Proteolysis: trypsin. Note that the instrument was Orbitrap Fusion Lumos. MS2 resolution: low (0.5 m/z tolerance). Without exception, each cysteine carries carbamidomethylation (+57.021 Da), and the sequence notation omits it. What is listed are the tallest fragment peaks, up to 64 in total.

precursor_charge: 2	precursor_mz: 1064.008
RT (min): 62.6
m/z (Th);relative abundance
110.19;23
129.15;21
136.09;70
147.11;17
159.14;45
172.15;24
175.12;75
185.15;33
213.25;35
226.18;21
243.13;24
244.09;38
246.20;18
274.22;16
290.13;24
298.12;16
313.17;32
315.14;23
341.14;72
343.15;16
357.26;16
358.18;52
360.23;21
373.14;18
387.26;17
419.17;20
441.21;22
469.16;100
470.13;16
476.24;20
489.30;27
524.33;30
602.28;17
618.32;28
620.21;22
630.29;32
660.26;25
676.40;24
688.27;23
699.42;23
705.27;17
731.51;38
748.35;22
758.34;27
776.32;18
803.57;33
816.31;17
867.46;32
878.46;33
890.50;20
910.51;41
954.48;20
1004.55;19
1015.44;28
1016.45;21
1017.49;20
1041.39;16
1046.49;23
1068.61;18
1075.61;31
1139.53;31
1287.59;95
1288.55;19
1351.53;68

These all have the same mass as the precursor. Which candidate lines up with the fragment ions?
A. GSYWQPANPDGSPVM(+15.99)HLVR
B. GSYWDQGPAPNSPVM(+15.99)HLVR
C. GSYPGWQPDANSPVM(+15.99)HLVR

Final answer: C, GSYPGWQPDANSPVM(+15.99)HLVR.

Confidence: secure
Fragment annotation: 175.12 y1, 136.09 Imm-Y, 1351.53 y12, 159.14 Imm-W, 910.51 y16^2+, 630.29 b6-H2O, 867.46 y7, 1139.53 y10, 524.33 y4, 758.34 b7-H2O, 676.40 y12^2+, 290.13 b3-H2O, 110.19 Imm-H, 620.21 a6, 748.35 a7, 954.48 y8, 776.32 b7, 1068.61 y9, 387.26 y3, 274.22 y2, 1041.39 b10-H2O